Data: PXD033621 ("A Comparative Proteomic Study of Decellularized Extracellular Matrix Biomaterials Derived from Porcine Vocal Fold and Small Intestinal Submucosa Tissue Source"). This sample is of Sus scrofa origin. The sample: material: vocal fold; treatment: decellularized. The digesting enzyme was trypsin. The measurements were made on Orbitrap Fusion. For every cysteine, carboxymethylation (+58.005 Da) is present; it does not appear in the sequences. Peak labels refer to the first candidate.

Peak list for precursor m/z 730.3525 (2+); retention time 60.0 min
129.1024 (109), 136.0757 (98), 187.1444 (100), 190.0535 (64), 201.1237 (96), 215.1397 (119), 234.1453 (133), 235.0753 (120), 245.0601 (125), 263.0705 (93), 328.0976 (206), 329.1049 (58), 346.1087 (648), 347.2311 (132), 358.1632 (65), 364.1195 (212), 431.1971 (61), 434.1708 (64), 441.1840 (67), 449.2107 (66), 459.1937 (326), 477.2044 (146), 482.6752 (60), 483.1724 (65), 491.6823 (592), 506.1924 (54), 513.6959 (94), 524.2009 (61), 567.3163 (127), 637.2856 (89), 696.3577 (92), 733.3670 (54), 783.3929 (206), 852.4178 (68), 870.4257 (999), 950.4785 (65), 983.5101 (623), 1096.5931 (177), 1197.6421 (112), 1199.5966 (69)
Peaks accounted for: y1-H2O (129.1024), imm(Y) (136.0757), internal TL-CO (187.1444), internal IS (201.1237), internal TL (215.1397), y2 (234.1453), a2 (235.0753), b2-H2O (245.0601), b2 (263.0705), b3-H2O (346.1087), y3 (347.2311), b3 (364.1195), a4 (449.2107), b4-H2O (459.1937), b4 (477.2044), y5 (567.3163), y6 (696.3577), y7 (783.3929), y8-H2O (852.4178), y8 (870.4257), y9 (983.5101), y10 (1096.5931), y11 (1197.6421)
Sequences that fit: {"CTTLISSEGYISK": "near certain"}
Elemental formula: C62H102N14O24S
Calculated mass: 1458.6912 Da
Mass error: -0.5 ppm
Backbone bonds with an ion: 9 of 12
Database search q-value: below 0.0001